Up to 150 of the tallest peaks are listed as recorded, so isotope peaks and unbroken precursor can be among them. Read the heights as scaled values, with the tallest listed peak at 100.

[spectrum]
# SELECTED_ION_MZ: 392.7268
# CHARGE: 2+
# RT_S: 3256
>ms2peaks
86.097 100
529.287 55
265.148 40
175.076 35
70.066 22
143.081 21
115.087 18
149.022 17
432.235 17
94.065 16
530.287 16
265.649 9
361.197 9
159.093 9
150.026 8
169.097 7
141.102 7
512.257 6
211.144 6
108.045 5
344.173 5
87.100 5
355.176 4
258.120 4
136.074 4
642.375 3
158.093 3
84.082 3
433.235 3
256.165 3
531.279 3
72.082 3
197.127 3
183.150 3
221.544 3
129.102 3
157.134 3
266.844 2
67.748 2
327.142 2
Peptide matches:
1) AALPAWR	99%
Modified residues: none
Molecular formula: C37H57N11O8
Calculated monoisotopic mass: 783.4392 Da
Precursor mass error: -0.1 ppm
Intensity explained: 76%
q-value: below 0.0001
From protein: NADP-dependent glyceraldehyde-3-phosphate dehydrogenase (gapN, A0A0H2ZNN4)
Location: 50-56
Organism: Streptococcus pneumoniae
Fragment annotation: 70.07 = P immonium, 86.10 = L/I immonium, 87.10 = L/I immonium isotope, 115.09 = a2+, 141.10 = int(PA-CO), 143.08 = b2+, 158.09 = y1-NH3+, 159.09 = W immonium, 169.10 = int(PA), 183.15 = int(LP-CO), 211.14 = int(LP), 256.17 = b3+, 265.15 = y4++, 265.65 = y4++ isotope, 344.17 = y2-NH3+, 355.18 = int(PAW), 361.20 = y2+, 432.24 = y3+, 433.24 = y3+ isotope, 512.26 = y4-NH3+, 529.29 = y4+, 530.29 = y4+ isotope, 642.38 = y5+

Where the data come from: Species listed for the study: Streptococcus pneumoniae TIGR4 and Streptococcus pneumoniae D39. Recorded for this sample: strain: TIGR4; genotype: wild type; material: cell lysate; extract: size-exclusion fractions 4-5, >10 kDa, SDS-PAGE band. The digesting enzyme was trypsin. The data come from Q Exactive HF.